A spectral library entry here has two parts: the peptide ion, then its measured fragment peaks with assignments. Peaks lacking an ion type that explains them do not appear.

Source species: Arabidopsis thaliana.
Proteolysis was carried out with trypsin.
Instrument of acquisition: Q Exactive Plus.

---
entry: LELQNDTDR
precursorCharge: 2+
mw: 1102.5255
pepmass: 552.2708
mz: [84.045, 86.097, 88.040, 101.071, 102.055, 175.119, 215.139, 242.150, 243.134, 391.194, 506.218, 620.261, 730.307, 748.322, 861.406, 972.440, 990.447]
int: [68, 1000, 59, 92, 123, 268, 513, 82, 562, 148, 87, 349, 70, 320, 564, 61, 157]
ion: ["imm(E-H2O)", "imm(L/I)", "imm(D)", "imm(Q)", "imm(E)", "y1", "a2", "int LQ", "b2", "y3", "y4", "y5", "y6-H2O", "y6", "y7", "y8-H2O", "y8"]
Match confidence: 99%